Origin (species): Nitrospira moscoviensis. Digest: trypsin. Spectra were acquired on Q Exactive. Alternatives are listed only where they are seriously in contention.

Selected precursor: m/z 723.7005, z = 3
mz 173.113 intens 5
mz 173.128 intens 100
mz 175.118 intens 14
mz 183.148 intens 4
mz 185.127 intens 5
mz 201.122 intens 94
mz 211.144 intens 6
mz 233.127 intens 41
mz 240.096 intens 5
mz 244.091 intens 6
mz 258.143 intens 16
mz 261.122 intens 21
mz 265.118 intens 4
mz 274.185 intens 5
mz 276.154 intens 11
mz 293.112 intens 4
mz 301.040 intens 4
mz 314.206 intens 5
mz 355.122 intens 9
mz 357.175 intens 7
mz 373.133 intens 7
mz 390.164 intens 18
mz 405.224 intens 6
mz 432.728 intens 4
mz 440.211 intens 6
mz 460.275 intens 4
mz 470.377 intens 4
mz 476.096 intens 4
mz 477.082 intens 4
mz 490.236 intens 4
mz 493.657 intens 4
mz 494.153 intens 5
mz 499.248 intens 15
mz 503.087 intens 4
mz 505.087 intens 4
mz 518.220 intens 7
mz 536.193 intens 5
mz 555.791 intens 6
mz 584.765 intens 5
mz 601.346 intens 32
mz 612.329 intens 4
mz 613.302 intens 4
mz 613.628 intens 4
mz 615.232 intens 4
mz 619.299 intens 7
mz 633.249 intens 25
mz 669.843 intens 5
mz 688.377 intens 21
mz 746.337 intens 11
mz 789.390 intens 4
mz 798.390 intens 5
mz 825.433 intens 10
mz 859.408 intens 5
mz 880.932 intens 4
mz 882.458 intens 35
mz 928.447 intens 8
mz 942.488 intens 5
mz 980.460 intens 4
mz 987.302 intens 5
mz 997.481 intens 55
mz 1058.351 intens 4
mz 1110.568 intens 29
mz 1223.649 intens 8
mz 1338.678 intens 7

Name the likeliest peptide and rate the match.
TVLPYEQDIIN[+0.9840]GHSPVMVR
Probability correct: 0.99

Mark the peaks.
173.128  a(2)
175.118  y(1)
183.148  int. LP-CO
201.122  b(2)
211.144  int. LP
233.127  int. PY-CO
244.091  int. QD
261.122  int. PY
265.118  int. YE-CO
274.185  y(2)
293.112  int. YE
314.206  b(3)
355.122  int. EQD-H2O
357.175  int. QDI
373.133  int. EQD
390.164  int. PYE
405.224  y(3)
432.728  y(8)-H2O^2
490.236  y(9)-H2O^2
499.248  y(9)^2
518.220  int. PYEQ
536.193  int. YEQD
555.791  y(10)^2
601.346  y(5)
612.329  y(11)^2
619.299  y(16)^3
633.249  int. PYEQD
669.843  y(12)^2
688.377  y(6)
746.337  int. PYEQDI
789.390  y(14)-H2O^2
798.390  y(14)^2
825.433  y(7)
882.458  y(8)
928.447  y(16)^2
980.460  y(9)-NH3
997.481  y(9)
1110.568  y(10)
1223.649  y(11)
1338.678  y(12)